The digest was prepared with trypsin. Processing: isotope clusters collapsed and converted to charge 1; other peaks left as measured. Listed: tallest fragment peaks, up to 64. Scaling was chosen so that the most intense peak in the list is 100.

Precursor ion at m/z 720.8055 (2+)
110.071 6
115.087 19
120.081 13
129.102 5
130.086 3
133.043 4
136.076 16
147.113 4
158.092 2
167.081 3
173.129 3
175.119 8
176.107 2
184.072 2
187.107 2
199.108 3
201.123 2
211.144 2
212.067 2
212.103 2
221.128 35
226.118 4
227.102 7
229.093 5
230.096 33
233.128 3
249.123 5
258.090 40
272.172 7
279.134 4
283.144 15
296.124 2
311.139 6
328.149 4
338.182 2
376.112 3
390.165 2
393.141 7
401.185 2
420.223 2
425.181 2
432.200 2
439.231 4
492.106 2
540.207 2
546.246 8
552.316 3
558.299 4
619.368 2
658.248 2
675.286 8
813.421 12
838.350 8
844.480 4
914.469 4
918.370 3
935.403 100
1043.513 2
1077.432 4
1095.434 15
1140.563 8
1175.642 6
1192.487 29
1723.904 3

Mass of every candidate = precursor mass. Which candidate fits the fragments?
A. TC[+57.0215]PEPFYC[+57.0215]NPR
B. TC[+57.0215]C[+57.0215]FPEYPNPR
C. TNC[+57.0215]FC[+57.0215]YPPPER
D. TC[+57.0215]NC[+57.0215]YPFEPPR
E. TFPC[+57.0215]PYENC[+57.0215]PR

E fits best. Compare the matched b and y ions: 3 for A, 2 for B, 1 for C, 2 for D and 10 for E.

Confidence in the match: almost certain
Ions assigned: y7 = 935.403; PC[+57.0215] internal = 258.090; a2 = 221.128; PC[+57.0215]-CO internal = 230.096; y9 = 1192.487; immonium Y = 136.076; y8 = 1095.434; immonium F = 120.081; y6 = 838.350; y1 = 175.119; y4 = 546.246; y5 = 675.286; y2 = 272.172; b2 = 249.123; immonium C(cam) = 133.043; y8-H2O = 1077.432; y7-NH3 = 918.370; y1-NH3 = 158.092; y3 = 432.200; PYE internal = 390.165